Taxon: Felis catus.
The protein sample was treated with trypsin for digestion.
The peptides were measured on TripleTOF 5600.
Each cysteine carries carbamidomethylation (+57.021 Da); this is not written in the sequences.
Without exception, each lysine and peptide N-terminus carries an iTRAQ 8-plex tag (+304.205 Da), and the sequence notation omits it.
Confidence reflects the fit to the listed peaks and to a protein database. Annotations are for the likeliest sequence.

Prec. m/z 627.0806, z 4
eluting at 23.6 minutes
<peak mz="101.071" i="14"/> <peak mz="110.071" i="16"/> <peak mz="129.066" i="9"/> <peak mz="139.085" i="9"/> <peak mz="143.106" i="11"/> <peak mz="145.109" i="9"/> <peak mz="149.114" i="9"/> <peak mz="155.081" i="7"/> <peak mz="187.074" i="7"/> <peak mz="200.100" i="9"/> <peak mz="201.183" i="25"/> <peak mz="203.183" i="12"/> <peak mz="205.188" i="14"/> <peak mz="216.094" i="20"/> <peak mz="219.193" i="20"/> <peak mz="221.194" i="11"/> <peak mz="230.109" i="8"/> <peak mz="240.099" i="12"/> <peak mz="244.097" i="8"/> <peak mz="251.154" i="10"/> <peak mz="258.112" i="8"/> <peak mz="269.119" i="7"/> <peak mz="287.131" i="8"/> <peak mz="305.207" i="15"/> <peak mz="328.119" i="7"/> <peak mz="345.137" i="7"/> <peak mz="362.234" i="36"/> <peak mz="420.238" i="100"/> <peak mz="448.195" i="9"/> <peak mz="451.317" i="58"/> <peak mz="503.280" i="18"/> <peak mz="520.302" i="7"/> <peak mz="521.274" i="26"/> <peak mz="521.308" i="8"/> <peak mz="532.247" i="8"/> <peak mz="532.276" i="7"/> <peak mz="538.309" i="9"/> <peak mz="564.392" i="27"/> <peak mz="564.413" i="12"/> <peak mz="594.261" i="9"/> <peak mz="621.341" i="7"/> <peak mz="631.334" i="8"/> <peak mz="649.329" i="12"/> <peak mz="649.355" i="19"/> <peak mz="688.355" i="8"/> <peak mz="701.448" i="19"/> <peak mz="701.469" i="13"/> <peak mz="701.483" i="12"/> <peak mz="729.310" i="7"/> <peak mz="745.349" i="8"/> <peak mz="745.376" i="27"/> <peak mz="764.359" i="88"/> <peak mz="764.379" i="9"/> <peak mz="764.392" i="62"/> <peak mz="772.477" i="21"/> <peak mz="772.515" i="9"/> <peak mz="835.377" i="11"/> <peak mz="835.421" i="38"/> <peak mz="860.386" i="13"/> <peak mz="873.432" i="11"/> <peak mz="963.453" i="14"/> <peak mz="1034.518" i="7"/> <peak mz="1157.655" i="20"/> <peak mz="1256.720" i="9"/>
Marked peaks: 101.07 = immonium Q; 110.07 = immonium H; 345.14 = internal TQD; 420.24 = b1; 451.32 = y1; 503.28 = b2-H2O; 564.39 = y2; 621.34 = a3; 631.33 = b3-H2O; 649.36 = b3; 701.47 = y3; 764.38 = b4; 835.42 = b5; 963.45 = b6; 1034.52 = b7; 1157.66 = y7; 1256.72 = y8
Matches:
1. DTQDAQASQVEQQAHLK (0.99)
Chemical formula: C91[13C]14H173N31[15N]2O37
Calculated mass: 2504.3081 Da
Error: -5.9 ppm
Cleavages seen: 11 of 16
Taxon: Felis catus
Order not shown by the fragments: T2-Q3, S8-Q9, E11-A14